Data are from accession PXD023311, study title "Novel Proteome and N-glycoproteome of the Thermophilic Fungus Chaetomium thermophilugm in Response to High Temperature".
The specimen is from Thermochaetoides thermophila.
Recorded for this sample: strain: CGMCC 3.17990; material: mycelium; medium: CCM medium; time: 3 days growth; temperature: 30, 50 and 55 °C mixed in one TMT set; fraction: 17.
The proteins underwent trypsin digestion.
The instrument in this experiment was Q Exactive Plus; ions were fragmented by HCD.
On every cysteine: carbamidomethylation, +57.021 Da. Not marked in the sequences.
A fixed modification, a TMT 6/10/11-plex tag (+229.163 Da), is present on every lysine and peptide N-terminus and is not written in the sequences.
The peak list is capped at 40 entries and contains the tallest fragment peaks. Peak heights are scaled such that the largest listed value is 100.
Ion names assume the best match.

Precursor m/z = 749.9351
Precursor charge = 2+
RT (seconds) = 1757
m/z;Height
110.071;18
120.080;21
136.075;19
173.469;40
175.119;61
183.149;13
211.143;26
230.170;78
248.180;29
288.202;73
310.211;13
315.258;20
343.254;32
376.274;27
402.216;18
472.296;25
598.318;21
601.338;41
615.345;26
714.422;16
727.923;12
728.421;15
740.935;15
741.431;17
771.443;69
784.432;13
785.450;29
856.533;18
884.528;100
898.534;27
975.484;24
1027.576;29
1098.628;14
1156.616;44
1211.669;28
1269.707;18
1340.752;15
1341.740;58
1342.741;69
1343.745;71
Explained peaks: 175.12 -> y1, 288.20 -> y2, 615.35 -> y5, 728.42 -> y6, 785.45 -> y7, 898.53 -> y8, 1027.58 -> y9, 1156.62 -> y10, 343.25 -> b1, 472.30 -> b2, 601.34 -> b3, 714.42 -> b4, 771.44 -> b5, 884.53 -> b6, 1211.67 -> b9, 598.32 -> y5-NH3, 315.26 -> a1, 856.53 -> a6, 740.94 -> precursor-H2O++, 183.15 -> internal LP-CO, 211.14 -> internal LP, 230.17 -> whole tag, 741.43 -> precursor-H2O++ M+1
Match: LEELGLPTELR
Estimated probability: 99%
Next best: none
PTMs: only the fixed ones
Elemental formula: C64[13C]4H116N15[15N]O21
Calculated mass: 1497.8605 Da
Error: -3.3 ppm
Bond coverage: 8 of 10
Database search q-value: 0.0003
Protein match: Glycogen debranching enzyme (CTHT_0056040, G0SC60)
Location: 277-287
Measured neutral mass: 1497.856 Da
Stretches of unproven order: P7-E9